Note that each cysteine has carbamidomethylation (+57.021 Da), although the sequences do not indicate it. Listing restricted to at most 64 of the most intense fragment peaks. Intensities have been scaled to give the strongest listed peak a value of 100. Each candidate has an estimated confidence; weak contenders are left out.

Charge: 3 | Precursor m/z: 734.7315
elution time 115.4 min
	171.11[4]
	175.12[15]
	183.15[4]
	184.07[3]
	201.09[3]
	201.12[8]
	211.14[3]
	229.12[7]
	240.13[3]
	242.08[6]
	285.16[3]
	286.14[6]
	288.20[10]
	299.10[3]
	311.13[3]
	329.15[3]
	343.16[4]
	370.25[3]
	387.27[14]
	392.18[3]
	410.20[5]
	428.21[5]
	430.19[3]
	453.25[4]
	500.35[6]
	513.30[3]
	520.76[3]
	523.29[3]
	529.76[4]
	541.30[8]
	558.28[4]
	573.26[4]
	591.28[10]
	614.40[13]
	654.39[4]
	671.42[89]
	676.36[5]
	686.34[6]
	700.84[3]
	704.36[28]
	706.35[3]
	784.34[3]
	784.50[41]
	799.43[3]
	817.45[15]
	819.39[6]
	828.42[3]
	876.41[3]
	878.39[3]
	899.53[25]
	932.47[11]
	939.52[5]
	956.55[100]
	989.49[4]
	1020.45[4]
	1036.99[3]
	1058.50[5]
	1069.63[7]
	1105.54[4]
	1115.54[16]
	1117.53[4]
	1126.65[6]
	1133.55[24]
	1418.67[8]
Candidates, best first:
* IPSGSVYIDGSGIGDIGNIVLR, probability 99%
Modifications: none
Formula: C97H160N26O32
Calculated monoisotopic mass: 2201.1692 Da
Mass error: +1.6 ppm
Explained intensity: 86%
Bond coverage: 17 of 21
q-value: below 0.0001
Source protein: Ribonuclease J (rnj, A0ABM5LVU7)
Species: Bacillus atrophaeus
Neutral mass: 2201.173 Da
Order taken from the database: I1-P2, S3-V6
Fragment matches: {"y1+": 175.12, "y2+": 288.20, "y3+": 387.27, "y4+": 500.35, "y5+": 614.40, "y6+": 671.42, "y7+": 784.50, "y8+": 899.53, "y9+": 956.55, "y10+": 1069.63, "y11+": 1126.65, "b2+": 211.14, "b6+": 541.30, "b7+": 704.36, "b8+": 817.45, "b9+": 932.47, "b10+": 989.49, "b12+": 1133.55, "b15+": 1418.67, "y3-NH3+": 370.25, "y6-NH3+": 654.39, "y9-NH3+": 939.52, "b6-H2O+": 523.29, "b7-H2O+": 686.34, "b8-H2O+": 799.43, "b11-H2O+": 1058.50, "b12-H2O+": 1115.54, "a2+": 183.15, "a6+": 513.30, "a7+": 676.36, "internal-GI": 171.11, "internal-ID-CO": 201.12, "internal-ID": 229.12, "internal-IGN": 285.16, "internal-IDG": 286.14, "internal-PSGS": 329.15, "internal-GIGD": 343.16, "internal-PSGSV": 428.21, "internal-PSGSVY": 591.28}

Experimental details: Sample organism: Bacillus atrophaeus ATCC 9372. Conditions of this sample: strain: ATCC 9372; material: spores; extract: SDS-PAGE single band, trypsin digest. The protease used was trypsin. The mass spectrometer was Q Exactive HF.